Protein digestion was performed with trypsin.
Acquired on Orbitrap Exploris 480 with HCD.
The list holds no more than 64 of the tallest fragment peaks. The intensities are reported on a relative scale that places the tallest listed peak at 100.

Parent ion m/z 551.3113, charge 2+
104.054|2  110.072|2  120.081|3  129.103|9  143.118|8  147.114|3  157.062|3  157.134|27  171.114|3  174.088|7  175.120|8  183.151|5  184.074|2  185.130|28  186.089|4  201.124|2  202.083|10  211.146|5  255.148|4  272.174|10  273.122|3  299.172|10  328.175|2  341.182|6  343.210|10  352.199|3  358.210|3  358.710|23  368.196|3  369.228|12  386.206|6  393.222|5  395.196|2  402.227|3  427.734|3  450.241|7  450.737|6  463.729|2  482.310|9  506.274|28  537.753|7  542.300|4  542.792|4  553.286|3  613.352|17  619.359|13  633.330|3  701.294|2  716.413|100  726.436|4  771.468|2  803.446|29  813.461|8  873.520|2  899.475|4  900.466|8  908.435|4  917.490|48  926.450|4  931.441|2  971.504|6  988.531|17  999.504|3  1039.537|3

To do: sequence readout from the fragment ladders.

The 2+ precursor at m/z 551.3113 corresponds to a neutral mass of 1100.608 Da.

We read the y series from the C-terminus, starting from water plus a proton (19.018):
y1 175.120: +156.102 = R
y2 272.174: +97.054 = P
y3 343.210: +71.036 = A
y4 506.274: +163.064 = Y
y5 619.359: +113.085 = L/I
y6 716.413: +97.054 = P
y7 803.446: +87.033 = S
y8 917.490: +114.044 = N
y9 988.531: +71.041 = A
MH+ - last y ion: 113.08 = L/I

Starting from a proton (1.007), the b series reads from the N-terminus:
b2 185.130: +184.123 = perhaps A + L/I (order unknown)
b3 299.172: +114.042 = N
b4 386.206: +87.034 = S

Sequence matched: LANSPIYAPR (theoretical mass 1100.598 Da). The masses do not tell L from I, so that choice is not read from the ladders.

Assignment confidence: 0.99
Fragment assignments: 157.134 -> a2, 174.088 -> NS-CO internal, 175.120 -> y1, 183.151 -> PI-CO internal, 184.074 -> NS-H2O internal, 185.130 -> b2, 186.089 -> AN internal, 202.083 -> NS internal, 211.146 -> PI internal, 255.148 -> y2-NH3, 272.174 -> y2, 273.122 -> ANS internal, 299.172 -> b3, 343.210 -> y3, 358.210 -> a4, 358.710 -> y6^2, 368.196 -> b4-H2O, 386.206 -> b4, 393.222 -> y7-H2O^2, 402.227 -> y7^2, 450.241 -> y8-H2O^2, 450.737 -> y8-NH3^2, 506.274 -> y4, 542.300 -> precursor-H2O^2, 542.792 -> precursor-NH3^2, 619.359 -> y5, 716.413 -> y6, 803.446 -> y7, 899.475 -> y8-H2O, 900.466 -> y8-NH3, 917.490 -> y8, 971.504 -> y9-NH3, 988.531 -> y9
Probably mixed in: GRNPQTNASIMLPPR/3 at m/z 551.30, with 328.175 -> b3, 369.228 -> y3, 482.310 -> y4, 553.286 -> b5, 613.352 -> y5, 726.436 -> y6, 926.450 -> b9, 1039.537 -> b10